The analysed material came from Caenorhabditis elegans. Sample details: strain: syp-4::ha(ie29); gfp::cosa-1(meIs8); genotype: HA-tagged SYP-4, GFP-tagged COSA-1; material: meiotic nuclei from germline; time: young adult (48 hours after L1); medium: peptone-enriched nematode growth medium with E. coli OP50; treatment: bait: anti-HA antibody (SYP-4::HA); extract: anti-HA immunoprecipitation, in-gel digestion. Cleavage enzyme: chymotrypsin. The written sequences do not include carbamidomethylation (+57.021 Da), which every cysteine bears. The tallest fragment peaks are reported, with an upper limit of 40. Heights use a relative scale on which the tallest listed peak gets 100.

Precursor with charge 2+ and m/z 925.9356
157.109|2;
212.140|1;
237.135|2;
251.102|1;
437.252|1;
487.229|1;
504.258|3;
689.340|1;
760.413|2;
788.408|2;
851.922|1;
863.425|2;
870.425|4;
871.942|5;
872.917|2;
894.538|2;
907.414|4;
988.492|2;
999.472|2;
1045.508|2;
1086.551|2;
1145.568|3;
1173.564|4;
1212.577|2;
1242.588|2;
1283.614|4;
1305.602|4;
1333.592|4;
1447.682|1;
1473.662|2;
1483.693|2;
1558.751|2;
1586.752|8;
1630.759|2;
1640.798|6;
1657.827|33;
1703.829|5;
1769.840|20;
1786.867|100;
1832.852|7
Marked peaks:
  504.26 b4
  689.34 b6 +AN
  788.41 b7 +V
  988.49 b9 +EA
  1045.51 b10 +G
  1173.56 b11 +Q
  1333.59 b12 +C
  1586.75 b14 +PR
  870.43 y8-CH4SO
  999.47 y9-CH4SO
  1212.58 y11-CH4SO
  1283.61 y12-CH4SO
  1483.69 y14-CH4SO
  1630.76 y15-CH4SO
  487.23 b4-NH3
  760.41 a7
  1145.57 a11
  1305.60 a12
  1558.75 a14
Best candidate: RFAEANVEAGQCPRVM(+15.99)
Estimated confidence: fairly high, 90%
Other possibilities: none close
Molecular formula: C76H123N25O25S2 | Calculated monoisotopic mass: 1849.8563 Da | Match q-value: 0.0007 | Protein: Transmembrane protein (CELE_F13D12.5, Q19393) | Location: 46-61 | Peptide ends: one end was not made by the enzyme | Order taken from the database: R1-E4, A5-N6, E8-A9, P13-R14, V15-M16